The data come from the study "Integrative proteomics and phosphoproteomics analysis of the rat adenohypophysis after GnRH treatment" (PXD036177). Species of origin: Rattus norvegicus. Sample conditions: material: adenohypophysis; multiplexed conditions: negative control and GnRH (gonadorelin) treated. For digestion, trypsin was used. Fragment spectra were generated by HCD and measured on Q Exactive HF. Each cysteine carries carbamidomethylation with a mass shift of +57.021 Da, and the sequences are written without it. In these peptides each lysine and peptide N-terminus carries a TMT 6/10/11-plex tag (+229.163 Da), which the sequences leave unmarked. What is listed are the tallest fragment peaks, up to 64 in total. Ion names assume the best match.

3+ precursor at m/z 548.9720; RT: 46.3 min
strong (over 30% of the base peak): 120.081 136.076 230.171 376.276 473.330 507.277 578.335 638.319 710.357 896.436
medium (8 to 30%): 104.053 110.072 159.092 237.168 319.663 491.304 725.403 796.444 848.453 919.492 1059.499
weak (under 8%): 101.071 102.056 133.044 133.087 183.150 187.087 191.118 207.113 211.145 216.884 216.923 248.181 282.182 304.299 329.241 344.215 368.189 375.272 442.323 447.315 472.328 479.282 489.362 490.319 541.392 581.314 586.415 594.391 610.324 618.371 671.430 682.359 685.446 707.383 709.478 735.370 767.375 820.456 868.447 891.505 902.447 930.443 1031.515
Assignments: {"376.276": "y1", "491.304": "y2", "578.335": "y3", "725.403": "y4", "796.444": "y5", "344.215": "b1", "507.277": "b2", "638.319": "b3", "735.370": "b4", "848.453": "b5", "919.492": "b6", "479.282": "a2", "610.324": "a3", "820.456": "a5", "183.150": "internal PL-CO", "211.145": "internal PL", "282.182": "internal PLA", "104.053": "immonium M", "120.081": "immonium F", "136.076": "immonium Y", "230.171": "intact tag"}
Rank 1: NYMPLAFSDK at M+1
Match probability: 90%
Chemical formula: C70[13C]8H120N14[15N]2O20S
Theoretical neutral mass: 1642.8795 Da
Share of listed intensity explained: 57%
Bonds covered: 9 of 9
Measured neutral mass: 1643.894 Da (M+1 peak)
Probably mixed in: TSYEWYIPK, 3+, precursor 548.97. Ions: y2 473.330, b3 581.314, y3 586.415, b4 710.357, b5 896.436, b6 1059.499